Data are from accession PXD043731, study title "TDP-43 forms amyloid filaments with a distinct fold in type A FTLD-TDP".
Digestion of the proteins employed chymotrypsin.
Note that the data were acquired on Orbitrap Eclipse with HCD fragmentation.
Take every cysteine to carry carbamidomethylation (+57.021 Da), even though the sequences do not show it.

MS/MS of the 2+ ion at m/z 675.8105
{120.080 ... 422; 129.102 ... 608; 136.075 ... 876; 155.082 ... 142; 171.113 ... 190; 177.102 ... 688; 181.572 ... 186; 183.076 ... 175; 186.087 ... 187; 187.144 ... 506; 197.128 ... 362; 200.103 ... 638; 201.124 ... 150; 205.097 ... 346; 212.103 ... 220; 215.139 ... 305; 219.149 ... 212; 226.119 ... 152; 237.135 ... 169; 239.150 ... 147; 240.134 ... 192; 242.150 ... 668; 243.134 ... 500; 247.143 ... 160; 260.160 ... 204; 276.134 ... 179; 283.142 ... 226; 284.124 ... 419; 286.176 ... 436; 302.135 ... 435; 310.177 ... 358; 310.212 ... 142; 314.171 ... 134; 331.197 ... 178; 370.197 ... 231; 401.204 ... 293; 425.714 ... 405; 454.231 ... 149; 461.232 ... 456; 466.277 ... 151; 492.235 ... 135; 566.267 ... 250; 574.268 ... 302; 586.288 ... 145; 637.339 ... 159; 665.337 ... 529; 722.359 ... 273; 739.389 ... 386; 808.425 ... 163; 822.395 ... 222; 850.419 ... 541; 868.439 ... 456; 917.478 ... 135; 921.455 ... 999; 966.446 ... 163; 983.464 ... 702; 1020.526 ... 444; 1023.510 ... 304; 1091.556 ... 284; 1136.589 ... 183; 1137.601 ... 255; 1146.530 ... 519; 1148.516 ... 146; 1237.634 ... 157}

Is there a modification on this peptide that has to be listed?
Nope.

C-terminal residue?
Y, that is, tyrosine.

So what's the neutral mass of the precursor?
1349.606 Da. Working: subtract the proton mass 1.00728 from the m/z, then multiply by 2.

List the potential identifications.
1. GFYDECLRKY: 99%

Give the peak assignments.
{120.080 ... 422 [Imm-F]; 129.102 ... 608 [?]; 136.075 ... 876 [Imm-Y]; 155.082 ... 142 [?]; 171.113 ... 190 [?]; 177.102 ... 688 [a2]; 181.572 ... 186 [?]; 183.076 ... 175 [?]; 186.087 ... 187 [?]; 187.144 ... 506 [?]; 197.128 ... 362 [?]; 200.103 ... 638 [?]; 201.124 ... 150 [?]; 205.097 ... 346 [b2]; 212.103 ... 220 [?]; 215.139 ... 305 [?]; 219.149 ... 212 [?]; 226.119 ... 152 [?]; 237.135 ... 169 [?]; 239.150 ... 147 [?]; 240.134 ... 192 [?]; 242.150 ... 668 [?]; 243.134 ... 500 [?]; 247.143 ... 160 [?]; 260.160 ... 204 [?]; 276.134 ... 179 [?]; 283.142 ... 226 [?]; 284.124 ... 419 [?]; 286.176 ... 436 [?]; 302.135 ... 435 [?]; 310.177 ... 358 [y2]; 310.212 ... 142 [?]; 314.171 ... 134 [?]; 331.197 ... 178 [?]; 370.197 ... 231 [y5^2+]; 401.204 ... 293 [?]; 425.714 ... 405 [y6-H2O^2+]; 454.231 ... 149 [?]; 461.232 ... 456 [?]; 466.277 ... 151 [y3]; 492.235 ... 135 [y7^2+]; 566.267 ... 250 [?]; 574.268 ... 302 [?]; 586.288 ... 145 [?]; 637.339 ... 159 [?]; 665.337 ... 529 [?]; 722.359 ... 273 [y5-NH3]; 739.389 ... 386 [y5]; 808.425 ... 163 [?]; 822.395 ... 222 [?]; 850.419 ... 541 [y6-H2O]; 868.439 ... 456 [y6]; 917.478 ... 135 [?]; 921.455 ... 999 [?]; 966.446 ... 163 [y7-NH3]; 983.464 ... 702 [y7]; 1020.526 ... 444 [?]; 1023.510 ... 304 [?]; 1091.556 ... 284 [?]; 1136.589 ... 183 [?]; 1137.601 ... 255 [?]; 1146.530 ... 519 [y8]; 1148.516 ... 146 [?]; 1237.634 ... 157 [?]}
Another precursor seems to contribute: VHSAGGGVGQAVAQL, 2+, precursor 675.86. Ions: b2 237.14, y2 260.16, y3 331.20, b7 566.27, b8 665.34, b11 921.46, b12 1020.53, b13 1091.56